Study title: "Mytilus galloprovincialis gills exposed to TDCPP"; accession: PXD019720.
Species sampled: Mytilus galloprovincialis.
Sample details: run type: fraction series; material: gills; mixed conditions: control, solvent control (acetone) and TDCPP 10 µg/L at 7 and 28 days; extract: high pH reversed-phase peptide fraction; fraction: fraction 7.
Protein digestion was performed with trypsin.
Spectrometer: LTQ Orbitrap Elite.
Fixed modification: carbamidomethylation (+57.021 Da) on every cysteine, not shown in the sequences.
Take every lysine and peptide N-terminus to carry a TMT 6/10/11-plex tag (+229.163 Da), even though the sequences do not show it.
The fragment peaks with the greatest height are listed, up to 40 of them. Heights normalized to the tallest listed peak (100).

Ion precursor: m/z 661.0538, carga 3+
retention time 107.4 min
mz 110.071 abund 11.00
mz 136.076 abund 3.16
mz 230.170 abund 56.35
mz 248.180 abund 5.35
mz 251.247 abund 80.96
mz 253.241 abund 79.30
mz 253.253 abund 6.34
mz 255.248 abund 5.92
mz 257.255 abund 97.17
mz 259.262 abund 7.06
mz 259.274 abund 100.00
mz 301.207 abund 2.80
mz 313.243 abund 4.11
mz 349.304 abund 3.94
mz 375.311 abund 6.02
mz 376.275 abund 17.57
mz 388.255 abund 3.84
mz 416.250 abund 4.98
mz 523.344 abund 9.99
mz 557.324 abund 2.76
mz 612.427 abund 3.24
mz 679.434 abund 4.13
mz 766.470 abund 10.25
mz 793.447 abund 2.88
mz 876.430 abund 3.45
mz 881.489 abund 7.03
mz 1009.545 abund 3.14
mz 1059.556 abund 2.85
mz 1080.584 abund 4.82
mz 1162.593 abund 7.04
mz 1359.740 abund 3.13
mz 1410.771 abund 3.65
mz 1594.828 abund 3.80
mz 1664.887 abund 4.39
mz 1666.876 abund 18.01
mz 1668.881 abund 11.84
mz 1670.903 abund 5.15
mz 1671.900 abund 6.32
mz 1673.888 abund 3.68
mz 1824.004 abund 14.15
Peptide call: WKQAQDSGVFK (prob. 90%)
Mods: only the fixed ones
Elemental formula: C83[13C]12H148N19[15N]3O23
Calculated mass: 1980.1401 Da
Precursor mass error: -0.3 ppm
Share of listed intensity explained: 20%
Backbone bonds with an ion: 9 of 10
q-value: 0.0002
Measured neutral mass: 1980.140 Da
Order not fixed by the main ion series: K2-Q3
Fragment assignments:
376.275,y1
523.344,y2
679.434,y4
766.470,y5
881.489,y6
1009.545,y7
1080.584,y8
416.250,b1
1359.740,b8
388.255,a1
230.170,whole tag